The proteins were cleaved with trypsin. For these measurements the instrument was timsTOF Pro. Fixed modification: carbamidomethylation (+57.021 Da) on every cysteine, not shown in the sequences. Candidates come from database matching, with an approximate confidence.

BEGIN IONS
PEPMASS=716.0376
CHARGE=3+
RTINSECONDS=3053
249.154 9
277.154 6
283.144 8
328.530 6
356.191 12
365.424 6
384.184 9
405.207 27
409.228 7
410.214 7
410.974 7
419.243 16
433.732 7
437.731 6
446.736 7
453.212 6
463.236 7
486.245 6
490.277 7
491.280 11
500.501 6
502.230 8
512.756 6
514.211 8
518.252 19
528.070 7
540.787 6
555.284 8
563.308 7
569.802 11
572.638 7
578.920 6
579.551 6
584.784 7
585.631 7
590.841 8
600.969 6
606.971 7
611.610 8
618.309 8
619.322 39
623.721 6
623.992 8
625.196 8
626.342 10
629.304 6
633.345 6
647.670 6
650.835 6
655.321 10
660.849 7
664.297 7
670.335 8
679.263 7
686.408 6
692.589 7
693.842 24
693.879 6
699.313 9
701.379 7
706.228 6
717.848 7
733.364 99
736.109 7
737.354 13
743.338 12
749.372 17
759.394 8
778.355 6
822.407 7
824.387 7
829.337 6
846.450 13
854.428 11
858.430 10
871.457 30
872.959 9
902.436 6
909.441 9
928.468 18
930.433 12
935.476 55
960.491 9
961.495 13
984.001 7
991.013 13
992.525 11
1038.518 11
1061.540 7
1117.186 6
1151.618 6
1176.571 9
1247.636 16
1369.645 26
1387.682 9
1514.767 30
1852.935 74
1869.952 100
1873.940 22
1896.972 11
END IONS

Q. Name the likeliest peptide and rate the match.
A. YIQNIKPNGGTNINEALMR
Probability correct: 99%

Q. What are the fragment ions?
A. 1869.952: y17, 733.364: y6, 1852.935: y17-17, 935.476: y17^2, 619.322: y5, 871.457: y16^2, 1514.767: y14, 1369.645: y13-17, 693.842: y13^2, 749.372: y14-17^2, 419.243: y3, 846.450: y7, 356.191: int(IQN), 960.491: y8, 502.230: b4-17, 623.992: y17^3, 490.277: y4, 1061.540: y9, 650.835: b12^2, 277.154: b2